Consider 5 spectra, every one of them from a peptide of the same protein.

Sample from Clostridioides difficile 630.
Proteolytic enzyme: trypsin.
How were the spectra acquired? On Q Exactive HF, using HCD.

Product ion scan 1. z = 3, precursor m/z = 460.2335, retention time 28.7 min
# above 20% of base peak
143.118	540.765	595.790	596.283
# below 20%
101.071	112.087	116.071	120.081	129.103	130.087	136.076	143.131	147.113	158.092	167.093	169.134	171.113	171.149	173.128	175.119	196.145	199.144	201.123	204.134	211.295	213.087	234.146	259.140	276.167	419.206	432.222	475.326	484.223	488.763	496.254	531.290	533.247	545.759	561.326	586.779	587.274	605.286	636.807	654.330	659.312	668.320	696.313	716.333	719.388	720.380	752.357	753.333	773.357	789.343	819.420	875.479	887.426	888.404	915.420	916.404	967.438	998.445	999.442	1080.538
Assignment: AVQLH(+57.02)GGYGYTR - 90%
Ion assignments: 175.119 = y1+ | 276.167 = y2+ | 496.254 = y4+ | 659.312 = y5+ | 716.333 = y6+ | 773.357 = y7+ | 967.438 = y8+ | 484.223 = y8++ | 540.765 = y9++ | 654.330 = y11++ | 171.113 = b2+ | 720.380 = b7+ | 158.092 = y1-NH3+ | 259.140 = y2-NH3+ | 595.790 = y10-H2O++ | 596.283 = y10-NH3++ | 143.118 = a2+ | 101.071 = immonium Q | 112.087 = immonium R-NH3 | 136.076 = immonium Y

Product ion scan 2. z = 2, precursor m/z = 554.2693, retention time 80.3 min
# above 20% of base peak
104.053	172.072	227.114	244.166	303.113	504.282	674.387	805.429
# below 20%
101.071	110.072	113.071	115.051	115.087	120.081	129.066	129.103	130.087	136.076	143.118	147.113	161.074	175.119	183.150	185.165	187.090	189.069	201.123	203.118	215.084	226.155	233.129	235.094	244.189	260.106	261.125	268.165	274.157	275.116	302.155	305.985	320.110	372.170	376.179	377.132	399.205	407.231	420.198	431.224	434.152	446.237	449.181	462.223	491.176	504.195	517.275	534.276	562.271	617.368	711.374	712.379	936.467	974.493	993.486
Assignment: (+43.01)-AGMMGIPYPK - 90%
Ion assignments: 147.113 = y1+ | 244.166 = y2+ | 407.231 = y3+ | 504.282 = y4+ | 617.368 = y5+ | 674.387 = y6+ | 805.429 = y7+ | 936.467 = y8+ | 993.486 = y9+ | 115.051 = b1+ | 172.072 = b2+ | 303.113 = b3+ | 434.152 = b4+ | 491.176 = b5+ | 129.103 = y1-H2O+ | 130.087 = y1-NH3+ | 226.155 = y2-H2O+ | 275.116 = a3+ | 161.074 = int. GM-CO | 189.069 = int. GM | 233.129 = int. PY-CO | 261.125 = int. PY | 268.165 = int. GIP | 302.155 = int. MGI | 320.110 = int. GMM | 377.132 = int. GMMG | 399.205 = int. MGIP | 104.053 = immonium M | 136.076 = immonium Y

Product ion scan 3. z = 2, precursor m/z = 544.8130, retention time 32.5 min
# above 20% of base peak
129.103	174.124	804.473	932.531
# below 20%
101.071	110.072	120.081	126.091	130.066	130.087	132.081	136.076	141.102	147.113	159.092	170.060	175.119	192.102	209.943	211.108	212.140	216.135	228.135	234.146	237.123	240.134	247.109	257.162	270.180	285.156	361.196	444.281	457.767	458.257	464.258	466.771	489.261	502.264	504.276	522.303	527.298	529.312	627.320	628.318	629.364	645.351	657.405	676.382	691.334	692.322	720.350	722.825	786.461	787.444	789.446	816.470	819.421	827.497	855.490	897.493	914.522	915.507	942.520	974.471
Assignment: (+57.02)-VQFGRPLSK - 85%
Ion assignments: 147.113 = y1+ | 234.146 = y2+ | 444.281 = y4+ | 657.405 = y6+ | 804.473 = y7+ | 932.531 = y8+ | 466.771 = y8++ | 285.156 = b2+ | 645.351 = b5+ | 855.490 = b7+ | 942.520 = b8+ | 130.087 = y1-NH3+ | 216.135 = y2-H2O+ | 786.461 = y7-H2O+ | 787.444 = y7-NH3+ | 914.522 = y8-H2O+ | 915.507 = y8-NH3+ | 457.767 = y8-H2O++ | 458.257 = y8-NH3++ | 628.318 = b5-NH3+ | 129.103 = a1+ | 257.162 = a2+ | 827.497 = a7+ | 361.196 = int. FGR | 489.261 = int. QFGR | 101.071 = immonium Q | 120.081 = immonium F

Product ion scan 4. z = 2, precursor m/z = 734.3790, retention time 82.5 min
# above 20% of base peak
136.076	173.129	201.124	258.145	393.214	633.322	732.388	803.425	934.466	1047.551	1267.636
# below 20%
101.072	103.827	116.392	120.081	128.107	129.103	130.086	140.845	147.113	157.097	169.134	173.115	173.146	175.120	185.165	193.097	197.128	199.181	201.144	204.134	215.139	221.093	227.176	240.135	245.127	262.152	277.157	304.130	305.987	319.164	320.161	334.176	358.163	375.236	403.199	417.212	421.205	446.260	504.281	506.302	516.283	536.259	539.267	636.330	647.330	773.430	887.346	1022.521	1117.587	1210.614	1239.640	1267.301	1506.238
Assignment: TVGYIMAVEELSR - 99%
Ion assignments: 175.120 = y1+ | 262.152 = y2+ | 375.236 = y3+ | 504.281 = y4+ | 633.322 = y5+ | 732.388 = y6+ | 803.425 = y7+ | 934.466 = y8+ | 1047.551 = y9+ | 1210.614 = y10+ | 1267.636 = y11+ | 201.124 = b2+ | 258.145 = b3+ | 421.205 = b4+ | 245.127 = y2-NH3+ | 393.214 = y7-H2O++ | 240.135 = b3-H2O+ | 403.199 = b4-H2O+ | 516.283 = b5-H2O+ | 173.129 = a2+ | 129.103 = int. VG-CO | 157.097 = int. VG | 193.097 = int. GY-CO | 221.093 = int. GY | 277.157 = int. YI | 320.161 = int. VGY | 334.176 = int. GYI | 358.163 = int. VEE | 136.076 = immonium Y

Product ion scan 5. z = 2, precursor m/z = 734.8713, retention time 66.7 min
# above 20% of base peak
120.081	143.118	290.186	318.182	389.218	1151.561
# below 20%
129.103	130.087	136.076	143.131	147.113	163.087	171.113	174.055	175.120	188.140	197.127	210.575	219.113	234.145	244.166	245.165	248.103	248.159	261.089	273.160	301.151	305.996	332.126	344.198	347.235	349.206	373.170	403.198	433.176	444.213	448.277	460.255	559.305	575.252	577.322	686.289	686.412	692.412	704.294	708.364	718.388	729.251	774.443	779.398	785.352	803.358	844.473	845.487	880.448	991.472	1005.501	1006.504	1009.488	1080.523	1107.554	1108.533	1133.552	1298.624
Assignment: (+57.02)-LFAAETAMEVTTK - 85%
Ion assignments: 147.113 = y1+ | 248.159 = y2+ | 349.206 = y3+ | 448.277 = y4+ | 577.322 = y5+ | 708.364 = y6+ | 779.398 = y7+ | 880.448 = y8+ | 1009.488 = y9+ | 1080.523 = y10+ | 1151.561 = y11+ | 1298.624 = y12+ | 171.113 = b1+ | 318.182 = b2+ | 389.218 = b3+ | 460.255 = b4+ | 129.103 = y1-H2O+ | 130.087 = y1-NH3+ | 559.305 = y5-H2O+ | 991.472 = y9-H2O+ | 1133.552 = y11-H2O+ | 143.118 = a1+ | 290.186 = a2+ | 219.113 = int. FA | 261.089 = int. ME | 332.126 = int. AME | 373.170 = int. AAET | 433.176 = int. ETAM | 120.081 = immonium F

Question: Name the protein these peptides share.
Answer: Butyryl-CoA dehydrogenase (bcd2, Q18AQ1).

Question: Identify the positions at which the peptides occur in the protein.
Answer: AGMMGIPYPK (47-56), TVGYIMAVEELSR (65-77), VQFGRPLSK (268-276), LFAAETAMEVTTK (320-332), AVQLHGGYGYTR (333-344).

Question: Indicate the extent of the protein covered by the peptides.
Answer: 15% of the sequence (57 out of 378 residues).